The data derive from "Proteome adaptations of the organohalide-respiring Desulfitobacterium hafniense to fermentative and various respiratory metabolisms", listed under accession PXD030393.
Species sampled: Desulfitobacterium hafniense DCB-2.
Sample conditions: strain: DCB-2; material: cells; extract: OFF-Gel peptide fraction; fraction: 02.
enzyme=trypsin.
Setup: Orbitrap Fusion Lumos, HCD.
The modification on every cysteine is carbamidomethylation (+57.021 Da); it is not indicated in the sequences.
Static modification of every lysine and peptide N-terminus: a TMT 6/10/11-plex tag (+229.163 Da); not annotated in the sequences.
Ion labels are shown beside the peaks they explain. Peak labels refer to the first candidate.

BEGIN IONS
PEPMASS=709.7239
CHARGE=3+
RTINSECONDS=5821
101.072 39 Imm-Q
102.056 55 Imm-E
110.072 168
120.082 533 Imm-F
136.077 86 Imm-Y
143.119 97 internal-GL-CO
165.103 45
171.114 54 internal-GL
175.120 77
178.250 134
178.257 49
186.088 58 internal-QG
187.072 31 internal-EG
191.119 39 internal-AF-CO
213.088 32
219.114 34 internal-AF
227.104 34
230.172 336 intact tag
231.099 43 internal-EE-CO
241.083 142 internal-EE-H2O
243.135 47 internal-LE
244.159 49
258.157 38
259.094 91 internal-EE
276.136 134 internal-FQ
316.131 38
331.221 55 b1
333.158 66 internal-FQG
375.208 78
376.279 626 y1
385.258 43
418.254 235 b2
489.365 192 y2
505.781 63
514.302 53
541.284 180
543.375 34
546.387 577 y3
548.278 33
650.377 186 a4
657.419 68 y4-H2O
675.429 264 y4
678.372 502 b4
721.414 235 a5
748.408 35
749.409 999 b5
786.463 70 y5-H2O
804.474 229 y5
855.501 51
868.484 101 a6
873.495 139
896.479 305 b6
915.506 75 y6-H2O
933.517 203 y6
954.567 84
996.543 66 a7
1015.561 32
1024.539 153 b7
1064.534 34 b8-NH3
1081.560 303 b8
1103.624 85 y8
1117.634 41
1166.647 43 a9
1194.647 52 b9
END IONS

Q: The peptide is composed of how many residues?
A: 15 residues.

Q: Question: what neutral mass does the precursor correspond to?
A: 2126.150 Da, which is the difference m/z − 1.00728 multiplied by 3.

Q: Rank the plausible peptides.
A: TSPYAFQGLEEEGLK
Probability correct: 0.99
Alternatives: none

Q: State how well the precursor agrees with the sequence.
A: We calculate m/z 709.7173, so the error is +9.3 ppm.

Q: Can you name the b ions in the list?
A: b1, b2, b4, b5, b6, b7, b8 and b9.

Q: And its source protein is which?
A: Phospho-2-dehydro-3-deoxyheptonate aldolase (Dhaf_3394, B8FPI0), residues 134 to 148.

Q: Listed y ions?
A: y1, y2, y3, y4, y5, y6 and y8.